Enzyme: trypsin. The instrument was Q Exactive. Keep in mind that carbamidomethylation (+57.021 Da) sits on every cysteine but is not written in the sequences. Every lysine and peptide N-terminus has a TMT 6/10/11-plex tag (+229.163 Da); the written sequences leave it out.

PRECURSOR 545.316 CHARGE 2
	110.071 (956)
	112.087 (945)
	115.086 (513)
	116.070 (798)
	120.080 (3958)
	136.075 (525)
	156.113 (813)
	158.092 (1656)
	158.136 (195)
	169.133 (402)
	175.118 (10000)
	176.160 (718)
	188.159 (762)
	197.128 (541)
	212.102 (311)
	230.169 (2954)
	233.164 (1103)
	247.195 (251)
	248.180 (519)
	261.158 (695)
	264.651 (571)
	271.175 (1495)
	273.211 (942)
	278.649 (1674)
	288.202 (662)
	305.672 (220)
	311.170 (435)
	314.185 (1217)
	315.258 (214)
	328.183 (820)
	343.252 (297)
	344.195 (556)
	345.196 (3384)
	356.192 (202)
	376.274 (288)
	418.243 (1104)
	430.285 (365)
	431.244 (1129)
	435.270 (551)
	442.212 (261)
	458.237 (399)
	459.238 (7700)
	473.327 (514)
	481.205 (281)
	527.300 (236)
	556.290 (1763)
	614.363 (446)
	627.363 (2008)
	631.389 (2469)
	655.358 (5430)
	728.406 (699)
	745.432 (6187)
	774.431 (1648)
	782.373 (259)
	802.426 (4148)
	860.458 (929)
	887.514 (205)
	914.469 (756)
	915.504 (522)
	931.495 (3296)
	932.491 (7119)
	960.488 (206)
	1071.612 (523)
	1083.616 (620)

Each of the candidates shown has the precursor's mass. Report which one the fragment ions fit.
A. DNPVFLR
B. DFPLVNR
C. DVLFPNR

Option A: DNPVFLR.

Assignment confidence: confident, 99%
Annotation: 112.087 (immonium R-NH3) | 120.080 (immonium F) | 158.092 (y1-NH3) | 169.133 (int PV-CO) | 175.118 (y1) | 197.128 (int PV) | 212.102 (int NP) | 230.169 (whole tag) | 233.164 (int FL-CO) | 261.158 (int FL) | 271.175 (y2-NH3) | 288.202 (y2) | 311.170 (int NPV) | 344.195 (int PVF) | 345.196 (b1) | 418.243 (y3-NH3) | 431.244 (a2) | 435.270 (y3) | 442.212 (b2-NH3) | 458.237 (int NPVF) | 459.238 (b2) | 556.290 (b3) | 614.363 (y5-NH3) | 627.363 (a4) | 631.389 (y5) | 655.358 (b4) | 728.406 (y6-NH3) | 745.432 (y6) | 774.431 (a5) | 802.426 (b5) | 887.514 (a6) | 915.504 (b6)